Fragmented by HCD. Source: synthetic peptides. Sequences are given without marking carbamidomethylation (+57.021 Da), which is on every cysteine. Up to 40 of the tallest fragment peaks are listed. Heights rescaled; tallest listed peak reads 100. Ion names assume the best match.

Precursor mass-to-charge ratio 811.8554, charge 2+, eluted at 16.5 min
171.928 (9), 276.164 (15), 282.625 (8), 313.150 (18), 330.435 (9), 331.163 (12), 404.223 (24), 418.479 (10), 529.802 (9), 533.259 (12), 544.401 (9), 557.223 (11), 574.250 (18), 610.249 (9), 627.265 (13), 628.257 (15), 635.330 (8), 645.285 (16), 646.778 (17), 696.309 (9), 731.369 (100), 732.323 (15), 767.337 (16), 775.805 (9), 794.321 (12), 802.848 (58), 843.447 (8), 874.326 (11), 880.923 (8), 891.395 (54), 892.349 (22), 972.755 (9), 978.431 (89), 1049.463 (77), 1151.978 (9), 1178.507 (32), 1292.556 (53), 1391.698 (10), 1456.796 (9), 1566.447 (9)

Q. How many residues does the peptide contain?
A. Peptide length = 15 residues.

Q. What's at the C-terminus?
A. Arginine (R).

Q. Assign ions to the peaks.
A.
m/z 276.164: y2
m/z 313.150: b4-H2O
m/z 331.163: b4
m/z 404.223: y3
m/z 533.259: y4
m/z 557.223: b6-NH3
m/z 574.250: b6
m/z 627.265: b7-H2O
m/z 628.257: b7-NH3
m/z 645.285: b7
m/z 646.778: y11 2+
m/z 696.309: y12 2+
m/z 731.369: y6
m/z 732.323: b8
m/z 802.848: precursor-H2O 2+
m/z 874.326: b9-H2O
m/z 891.395: y7
m/z 892.349: b9
m/z 978.431: y8
m/z 1049.463: y9
m/z 1178.507: y10
m/z 1292.556: y11

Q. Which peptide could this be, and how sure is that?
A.
* SGSVNEASCPTEQTR (99%)

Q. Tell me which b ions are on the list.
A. b4, b6, b7, b8 and b9.

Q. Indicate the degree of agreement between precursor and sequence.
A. The expected m/z is 811.8574, making the error -2.4 ppm.